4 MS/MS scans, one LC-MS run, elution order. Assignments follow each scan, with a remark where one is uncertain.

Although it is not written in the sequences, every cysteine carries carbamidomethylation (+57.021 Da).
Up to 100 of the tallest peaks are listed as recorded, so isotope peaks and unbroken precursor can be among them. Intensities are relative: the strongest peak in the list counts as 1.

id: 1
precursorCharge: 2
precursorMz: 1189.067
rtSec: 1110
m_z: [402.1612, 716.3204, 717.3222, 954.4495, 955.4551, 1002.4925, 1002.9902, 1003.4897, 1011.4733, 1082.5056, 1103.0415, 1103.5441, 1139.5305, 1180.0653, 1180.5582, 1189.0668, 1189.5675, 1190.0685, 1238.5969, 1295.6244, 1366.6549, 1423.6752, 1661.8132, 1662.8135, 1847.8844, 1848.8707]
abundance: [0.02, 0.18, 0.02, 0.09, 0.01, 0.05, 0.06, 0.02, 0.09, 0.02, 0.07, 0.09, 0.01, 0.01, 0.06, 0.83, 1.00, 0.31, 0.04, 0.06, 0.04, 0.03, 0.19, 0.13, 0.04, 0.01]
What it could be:
1. GDTGAKGEP[Oxidation]GPVGVQGPP[Oxidation]GPAGEEGK: long shot, 35%
Precursor neutral mass: 2376.119 Da
Peak assignments: y10 = 954.4495, y11 = 1011.4733, y14 = 1295.6244, y18 = 1661.8132, y20 = 1847.8844, y24^2 = 1103.0415, b5 = 402.1612, b8 = 716.3204, b12 = 1082.5056, b13 = 1139.5305, b14 = 1238.5969, b15 = 1366.6549, b16 = 1423.6752, p-H2O^2 = 1180.0653, p-NH3^2 = 1180.5582, p^2 = 1189.0668, b8+i = 717.3222, y10+i = 955.4551, y24^2+i = 1103.5441, p^2+i = 1189.5675, p^2+2i = 1190.0685, y18+i = 1662.8135, y20+i = 1848.8707

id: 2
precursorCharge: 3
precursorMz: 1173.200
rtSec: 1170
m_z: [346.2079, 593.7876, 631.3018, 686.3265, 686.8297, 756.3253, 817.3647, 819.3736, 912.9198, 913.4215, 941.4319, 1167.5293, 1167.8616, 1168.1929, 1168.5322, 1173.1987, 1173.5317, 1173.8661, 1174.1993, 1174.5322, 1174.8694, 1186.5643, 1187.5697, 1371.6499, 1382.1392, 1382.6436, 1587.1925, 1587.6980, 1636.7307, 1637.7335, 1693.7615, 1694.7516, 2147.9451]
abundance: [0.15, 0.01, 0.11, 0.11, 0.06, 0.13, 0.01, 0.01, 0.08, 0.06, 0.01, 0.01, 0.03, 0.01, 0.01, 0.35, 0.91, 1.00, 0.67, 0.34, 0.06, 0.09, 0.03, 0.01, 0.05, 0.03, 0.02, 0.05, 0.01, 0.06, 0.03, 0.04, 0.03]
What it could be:
1. GAP[Oxidation]GDRGEP[Oxidation]GPP[Oxidation]GPAGFAGPP[Oxidation]GADGQP[Oxidation]GAKGEP[Oxidation]GDAGAK: long shot, 30%
Precursor neutral mass: 3516.578 Da
Peak assignments: y4 = 346.2079, y7 = 631.3018, y9 = 817.3647, y13 = 1186.5643, y13^2 = 593.7876, y15 = 1371.6499, y15^2 = 686.3265, y20^2 = 912.9198, y21^2 = 941.4319, b8 = 756.3253, b18 = 1636.7307, b19 = 1693.7615, p-NH3^3 = 1167.5293, p^3 = 1173.1987, y15^2+i = 686.8297, y20^2+i = 913.4215, p-NH3^3+i = 1167.8616, p-NH3^3+2i = 1168.1929, p-NH3^3+3i = 1168.5322, p^3+i = 1173.5317, p^3+2i = 1173.8661, p^3+3i = 1174.1993, y13+i = 1187.5697, b19+i = 1694.7516

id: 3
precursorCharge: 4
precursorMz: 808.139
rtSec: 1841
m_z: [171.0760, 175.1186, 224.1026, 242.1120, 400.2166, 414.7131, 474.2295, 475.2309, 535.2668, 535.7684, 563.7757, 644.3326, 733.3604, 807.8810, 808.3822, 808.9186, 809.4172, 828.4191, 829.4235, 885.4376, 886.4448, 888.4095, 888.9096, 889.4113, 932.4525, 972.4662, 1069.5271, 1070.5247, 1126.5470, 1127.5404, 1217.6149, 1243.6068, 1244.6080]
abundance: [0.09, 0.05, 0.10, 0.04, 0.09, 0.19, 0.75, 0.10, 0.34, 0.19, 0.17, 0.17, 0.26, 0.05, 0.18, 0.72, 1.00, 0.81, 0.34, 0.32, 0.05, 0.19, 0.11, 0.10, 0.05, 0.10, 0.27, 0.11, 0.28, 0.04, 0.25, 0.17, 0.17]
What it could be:
1. GPSGPP[Oxidation]GP[Oxidation]DGNKGEP[Oxidation]GVVGAVGTAGPSGPSGLP[Oxidation]GER: long shot, 15%
2. GPSGP[Oxidation]P[Oxidation]GPDGNKGEP[Oxidation]GVVGAVGTAGPSGPSGLP[Oxidation]GER: long shot, 15%
3. GP[Oxidation]SGPP[Oxidation]GPDGNKGEP[Oxidation]GVVGAVGTAGPSGPSGLP[Oxidation]GER: long shot, 10%
Precursor neutral mass: 3228.527 Da
Peak assignments, taking the likeliest candidate: y1 = 175.1186, y4 = 474.2295, y6 = 644.3326, y8 = 828.4191, y8^2 = 414.7131, y9 = 885.4376, y10 = 972.4662, y11 = 1069.5271, y11^2 = 535.2668, y12 = 1126.5470, y12^2 = 563.7757, b3 = 242.1120, b20^2 = 888.4095, b3-H2O = 224.1026, int(P[Oxidation]G) = 171.0760, y4+i = 475.2309, y11^2+i = 535.7684, y8+i = 829.4235, y9+i = 886.4448, b20^2+i = 888.9096, b20^2+2i = 889.4113, y11+i = 1070.5247, y12+i = 1127.5404

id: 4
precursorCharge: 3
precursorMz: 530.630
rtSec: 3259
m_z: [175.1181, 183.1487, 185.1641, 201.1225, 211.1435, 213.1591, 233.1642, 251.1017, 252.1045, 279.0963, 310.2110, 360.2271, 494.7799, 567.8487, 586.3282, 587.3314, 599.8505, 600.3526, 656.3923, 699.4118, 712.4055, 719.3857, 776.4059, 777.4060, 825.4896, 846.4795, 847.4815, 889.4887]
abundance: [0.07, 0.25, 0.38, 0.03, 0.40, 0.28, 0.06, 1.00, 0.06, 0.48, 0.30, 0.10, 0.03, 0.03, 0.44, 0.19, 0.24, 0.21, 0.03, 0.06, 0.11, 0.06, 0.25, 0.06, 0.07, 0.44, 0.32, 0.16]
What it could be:
1. DYLPLVLGPTAM[Oxidation]RK: long shot, 30%
2. DYLPLVLGP[Oxidation]TAMRK: long shot, 10%
Precursor neutral mass: 1588.868 Da
Peak assignments, taking the likeliest candidate: y6 = 719.3857, y7 = 776.4059, y8 = 889.4887, y9^2 = 494.7799, y11^2 = 599.8505, y12^2 = 656.3923, b2 = 279.0963, y7-CH4SO = 712.4055, y8-CH4SO = 825.4896, y11-CH4SO^2 = 567.8487, a2 = 251.1017, int(LP-CO) = 183.1487, int(LV-CO) = 185.1641, int(LP) = 211.1435, int(LV) = 213.1591, int(PLV) = 310.2110, a2+i = 252.1045, y11^2+i = 600.3526, y7+i = 777.4060

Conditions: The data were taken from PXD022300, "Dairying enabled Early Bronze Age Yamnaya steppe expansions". The biological material was derived from Homo sapiens. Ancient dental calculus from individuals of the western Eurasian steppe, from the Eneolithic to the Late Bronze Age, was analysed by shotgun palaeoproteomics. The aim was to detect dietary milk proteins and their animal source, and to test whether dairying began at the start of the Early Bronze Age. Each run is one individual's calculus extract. The sample: material: dental calculus (ancient). Digestion protease: trypsin. Instrument = Q Exactive HF.